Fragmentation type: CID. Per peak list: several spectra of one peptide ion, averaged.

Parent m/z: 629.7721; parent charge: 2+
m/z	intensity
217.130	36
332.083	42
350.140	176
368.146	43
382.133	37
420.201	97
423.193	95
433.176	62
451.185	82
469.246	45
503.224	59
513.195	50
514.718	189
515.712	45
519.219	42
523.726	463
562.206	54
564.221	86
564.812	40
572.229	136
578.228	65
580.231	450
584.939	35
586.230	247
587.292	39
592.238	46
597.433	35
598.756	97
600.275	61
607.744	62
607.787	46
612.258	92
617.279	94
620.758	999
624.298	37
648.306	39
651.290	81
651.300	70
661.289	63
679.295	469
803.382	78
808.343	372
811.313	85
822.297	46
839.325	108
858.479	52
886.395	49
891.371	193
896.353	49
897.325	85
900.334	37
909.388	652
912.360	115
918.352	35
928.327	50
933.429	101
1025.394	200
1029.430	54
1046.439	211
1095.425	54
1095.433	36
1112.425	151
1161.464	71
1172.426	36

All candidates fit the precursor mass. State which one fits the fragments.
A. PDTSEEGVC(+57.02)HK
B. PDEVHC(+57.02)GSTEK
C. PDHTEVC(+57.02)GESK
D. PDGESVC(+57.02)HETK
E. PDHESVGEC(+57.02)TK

Answer: C

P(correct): 99%
Fragment matches:
620.76 p-H2O++
909.39 y8+
679.30 b6+
523.73 y9++
580.23 b5+
808.34 y7+
1046.44 y9+
1025.39 b9+
891.37 y8-H2O+
514.72 y9-H2O++
350.14 b3+
1112.43 b10+
572.23 y10-H2O++
839.33 b7+
420.20 y4+
423.19 a4+
451.19 b4+
1161.46 y10+
651.30 a6+
661.29 b6-H2O+
433.18 b4-H2O+
562.21 b5-H2O+
1029.43 y9-NH3+
513.20 b9++
896.35 b8+
368.15 internal HTE